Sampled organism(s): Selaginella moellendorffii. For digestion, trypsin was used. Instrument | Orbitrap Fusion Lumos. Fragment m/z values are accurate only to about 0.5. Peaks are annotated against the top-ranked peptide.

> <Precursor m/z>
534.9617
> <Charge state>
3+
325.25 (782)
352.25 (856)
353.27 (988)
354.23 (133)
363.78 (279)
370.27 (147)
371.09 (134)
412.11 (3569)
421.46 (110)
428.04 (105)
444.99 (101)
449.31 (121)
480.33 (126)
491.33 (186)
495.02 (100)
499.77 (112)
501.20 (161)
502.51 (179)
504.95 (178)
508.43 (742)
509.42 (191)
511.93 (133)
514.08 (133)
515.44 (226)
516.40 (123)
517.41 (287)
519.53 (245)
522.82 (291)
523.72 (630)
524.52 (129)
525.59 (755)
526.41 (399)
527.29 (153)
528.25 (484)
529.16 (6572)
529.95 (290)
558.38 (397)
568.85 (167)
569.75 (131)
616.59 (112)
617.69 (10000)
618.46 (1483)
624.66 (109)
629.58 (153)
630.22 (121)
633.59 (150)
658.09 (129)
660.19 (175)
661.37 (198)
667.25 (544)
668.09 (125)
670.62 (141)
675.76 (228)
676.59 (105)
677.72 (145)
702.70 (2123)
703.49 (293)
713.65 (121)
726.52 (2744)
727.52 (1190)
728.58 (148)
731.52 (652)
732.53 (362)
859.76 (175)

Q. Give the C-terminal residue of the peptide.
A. It is arginine (R).

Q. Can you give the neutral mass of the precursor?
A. In daltons, 1601.863, from (m/z − 1.00728) × 3.

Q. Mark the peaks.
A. 558.38 (y5+), 726.52 (y7+), 363.78 (y7++), 617.69 (y12++), 412.11 (y12+++), 702.70 (y14++), 352.25 (b4-H2O+), 353.27 (b4-NH3+), 529.16 (precursor-H2O+++), 354.23 (b4-NH3+ M+1), 727.52 (y7+ M+1)

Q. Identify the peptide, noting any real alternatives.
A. QAAVPPNAKPAPSQAR
Assignment confidence: 99%